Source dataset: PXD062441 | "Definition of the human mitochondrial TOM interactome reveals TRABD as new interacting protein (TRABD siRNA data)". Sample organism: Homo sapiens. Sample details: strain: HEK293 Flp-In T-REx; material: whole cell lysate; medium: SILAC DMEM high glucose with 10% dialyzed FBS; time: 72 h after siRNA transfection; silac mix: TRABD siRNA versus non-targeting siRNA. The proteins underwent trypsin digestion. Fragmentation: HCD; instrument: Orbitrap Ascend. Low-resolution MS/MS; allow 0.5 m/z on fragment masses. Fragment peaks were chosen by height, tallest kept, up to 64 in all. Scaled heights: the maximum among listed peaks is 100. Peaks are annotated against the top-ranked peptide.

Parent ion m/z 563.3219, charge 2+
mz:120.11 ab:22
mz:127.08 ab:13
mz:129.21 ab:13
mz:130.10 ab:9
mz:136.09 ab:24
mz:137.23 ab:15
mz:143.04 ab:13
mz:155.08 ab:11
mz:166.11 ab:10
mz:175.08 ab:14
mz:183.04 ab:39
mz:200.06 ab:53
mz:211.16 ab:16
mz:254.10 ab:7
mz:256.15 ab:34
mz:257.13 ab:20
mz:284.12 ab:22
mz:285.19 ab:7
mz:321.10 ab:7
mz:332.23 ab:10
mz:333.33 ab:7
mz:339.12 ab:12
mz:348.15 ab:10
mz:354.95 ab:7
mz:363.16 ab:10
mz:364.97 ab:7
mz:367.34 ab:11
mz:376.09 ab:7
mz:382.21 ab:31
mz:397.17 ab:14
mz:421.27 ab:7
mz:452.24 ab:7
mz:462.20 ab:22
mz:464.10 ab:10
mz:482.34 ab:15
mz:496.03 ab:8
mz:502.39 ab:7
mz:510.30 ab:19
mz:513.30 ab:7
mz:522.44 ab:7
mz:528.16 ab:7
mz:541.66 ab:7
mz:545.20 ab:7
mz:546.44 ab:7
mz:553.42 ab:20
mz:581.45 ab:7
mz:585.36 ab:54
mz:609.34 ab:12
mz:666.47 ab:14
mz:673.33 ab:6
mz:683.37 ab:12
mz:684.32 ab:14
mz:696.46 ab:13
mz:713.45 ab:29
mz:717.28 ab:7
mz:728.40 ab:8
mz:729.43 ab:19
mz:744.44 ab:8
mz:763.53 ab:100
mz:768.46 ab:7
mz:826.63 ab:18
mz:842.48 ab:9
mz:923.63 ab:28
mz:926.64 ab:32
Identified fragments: 155.08 -> y1 +K[Label:13C(6)15N(2)]; 254.10 -> y2 +V; 367.34 -> y3 +L; 482.34 -> y4 +D; 553.42 -> y5 +A; 666.47 -> y6 +I; 763.53 -> y7 +P; 382.21 -> y7²⁺; 926.64 -> y8 +Y; 464.10 -> y8²⁺; 200.06 -> b2 +AQ; 363.16 -> b3 +Y; 183.04 -> b2-NH3; 136.09 -> immonium Y
Rank 1: AQYPIADLVK[Label:13C(6)15N(2)]
Posterior probability: 0.99
Elemental formula: C46[13C]6H84N10[15N]2O15 | Precursor error: -2.5 ppm | Intensity explained: 37% | Bond coverage: 8 of 9 | Organism: Homo sapiens | Precursor neutral mass: 1124.629 Da | Residues whose order the peaks leave open: A1-Q2